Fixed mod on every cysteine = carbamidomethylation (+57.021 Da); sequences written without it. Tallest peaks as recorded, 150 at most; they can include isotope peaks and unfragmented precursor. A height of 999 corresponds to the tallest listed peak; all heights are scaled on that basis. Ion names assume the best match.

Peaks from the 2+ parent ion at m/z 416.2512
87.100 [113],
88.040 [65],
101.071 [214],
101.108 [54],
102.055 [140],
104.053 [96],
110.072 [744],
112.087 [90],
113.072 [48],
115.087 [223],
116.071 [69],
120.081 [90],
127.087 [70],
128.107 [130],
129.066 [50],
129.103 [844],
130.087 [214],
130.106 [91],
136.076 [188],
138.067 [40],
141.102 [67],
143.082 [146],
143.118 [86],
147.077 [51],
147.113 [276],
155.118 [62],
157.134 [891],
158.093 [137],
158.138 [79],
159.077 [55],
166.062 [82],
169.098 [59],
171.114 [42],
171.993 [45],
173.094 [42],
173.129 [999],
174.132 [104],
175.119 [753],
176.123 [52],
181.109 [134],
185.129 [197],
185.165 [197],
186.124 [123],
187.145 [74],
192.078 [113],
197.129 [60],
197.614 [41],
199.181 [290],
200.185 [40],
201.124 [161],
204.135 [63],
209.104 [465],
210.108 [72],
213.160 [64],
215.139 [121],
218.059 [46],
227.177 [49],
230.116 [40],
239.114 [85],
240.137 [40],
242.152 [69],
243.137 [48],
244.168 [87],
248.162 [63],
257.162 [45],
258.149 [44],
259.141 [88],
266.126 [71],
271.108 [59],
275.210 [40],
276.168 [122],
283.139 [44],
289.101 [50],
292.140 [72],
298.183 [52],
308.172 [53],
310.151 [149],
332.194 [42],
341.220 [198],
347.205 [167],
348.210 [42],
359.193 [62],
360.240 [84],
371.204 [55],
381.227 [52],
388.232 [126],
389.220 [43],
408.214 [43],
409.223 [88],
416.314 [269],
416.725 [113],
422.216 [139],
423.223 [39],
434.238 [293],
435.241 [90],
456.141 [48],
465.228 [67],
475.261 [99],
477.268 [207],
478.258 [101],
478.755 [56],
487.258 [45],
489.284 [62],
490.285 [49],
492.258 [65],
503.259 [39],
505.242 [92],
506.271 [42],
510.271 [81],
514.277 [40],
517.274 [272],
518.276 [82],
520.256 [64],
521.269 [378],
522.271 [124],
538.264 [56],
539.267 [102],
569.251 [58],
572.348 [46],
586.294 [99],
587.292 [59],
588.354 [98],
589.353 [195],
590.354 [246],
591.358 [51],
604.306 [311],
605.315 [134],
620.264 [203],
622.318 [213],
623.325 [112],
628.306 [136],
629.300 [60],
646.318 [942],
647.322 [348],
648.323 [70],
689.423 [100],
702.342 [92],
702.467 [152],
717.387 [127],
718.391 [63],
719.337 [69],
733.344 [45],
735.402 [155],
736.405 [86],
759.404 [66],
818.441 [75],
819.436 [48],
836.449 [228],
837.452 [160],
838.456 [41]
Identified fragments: 147.113 [y1+ +K], 248.162 [y2+ +T], 477.268 [y4+ +TQ], 590.354 [y5+ +L], 689.423 [y6+ +V], 143.082 [b2+ +AA], 242.152 [b3+ +V], 129.103 [y1-H2O+], 130.087 [y1-NH3+], 359.193 [y3-NH3+], 572.348 [y5-H2O+], 115.087 [a2+], 101.071 [imm. Q], 101.108 [imm. K], 130.106 [y1-H2O+ 13C], 591.358 [y5+ 13C]
What it could be:
* AAVLTQTK (prob. 90%)
Modified residues: none
Formula: C36H66N10O12
Intensity explained: 14%
Cleavages seen: 5 of 7
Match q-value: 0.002
Order not fixed by the main ion series: T5-Q6
Probably co-isolated: TVAHTLTSSATR, 3+, precursor 415.56. Ions: 175.119 [y1+], 201.124 [b2+], 276.168 [y2+], 347.205 [y3+], 409.223 [b4+], 434.238 [y4+], 510.271 [b5+], 521.269 [y5+], 622.318 [y6+], 735.402 [y7+], 836.449 [y8+]

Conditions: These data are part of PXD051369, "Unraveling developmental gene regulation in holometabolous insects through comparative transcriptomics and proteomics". Organism(s): Bombyx mori. Sample conditions: material: whole animal; time: pupa, day 3 post-pupation; stage: pupa. The digest was prepared with trypsin. These are HCD spectra acquired on Orbitrap Exploris 480.